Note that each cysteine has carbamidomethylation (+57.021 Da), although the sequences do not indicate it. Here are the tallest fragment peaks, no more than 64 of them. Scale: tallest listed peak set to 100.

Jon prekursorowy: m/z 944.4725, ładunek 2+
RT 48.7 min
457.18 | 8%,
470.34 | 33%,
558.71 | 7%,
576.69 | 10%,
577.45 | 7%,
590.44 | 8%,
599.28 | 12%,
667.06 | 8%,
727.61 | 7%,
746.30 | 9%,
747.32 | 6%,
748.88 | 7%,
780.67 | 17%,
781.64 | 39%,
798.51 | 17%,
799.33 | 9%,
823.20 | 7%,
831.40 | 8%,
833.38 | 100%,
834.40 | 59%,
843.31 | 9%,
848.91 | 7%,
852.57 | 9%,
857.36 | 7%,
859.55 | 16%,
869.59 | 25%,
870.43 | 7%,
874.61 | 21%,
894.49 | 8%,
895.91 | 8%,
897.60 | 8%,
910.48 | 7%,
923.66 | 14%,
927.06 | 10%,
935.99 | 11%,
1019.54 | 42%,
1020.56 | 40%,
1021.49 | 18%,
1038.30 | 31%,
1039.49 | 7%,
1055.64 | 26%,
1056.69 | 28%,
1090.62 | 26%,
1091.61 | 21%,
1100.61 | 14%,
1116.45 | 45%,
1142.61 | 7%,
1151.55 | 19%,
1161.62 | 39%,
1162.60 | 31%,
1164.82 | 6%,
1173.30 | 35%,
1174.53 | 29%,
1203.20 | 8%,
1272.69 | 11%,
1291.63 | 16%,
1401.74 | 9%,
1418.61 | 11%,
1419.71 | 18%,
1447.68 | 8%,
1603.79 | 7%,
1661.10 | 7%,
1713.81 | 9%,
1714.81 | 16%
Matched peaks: y4 (470.34) | y5 (599.28) | y6 (746.30) | y7 (833.38) | y8 (1019.54) | y9 (1090.62) | y10 (1161.62) | y15 (1603.79) | b8 (727.61) | b9 (798.51) | b10 (869.59) | b11 (1055.64) | b12 (1142.61) | b14 (1418.61) | b17 (1713.81) | y16-NH3 (1714.81) | b10-NH3 (852.57) | b13-NH3 (1272.69) | b14-NH3 (1401.74) | b9 iso1 (799.33) | y7 iso1 (834.40) | b10 iso1 (870.43) | y9 iso1 (1091.61) | y10 iso1 (1162.60)
Proposed sequence: GVQGASNLAAWSM[+15.9949]EPVVR
Assignment confidence: 0.99
Theoretical neutral mass: 1886.9309 Da | Backbone bonds with an ion: 9 of 17 | Neutral mass: 1886.930 Da | Residues the ladder does not order: G1-Q3, G4-L8, P15-V17

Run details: The analysed material came from Mus musculus. Conditions of this sample: treatment: pulsed SILAC heavy lysine diet. Enzyme used for proteolysis: trypsin. Fragmentation was done with CID. Fragment tolerance: 0.5 m/z.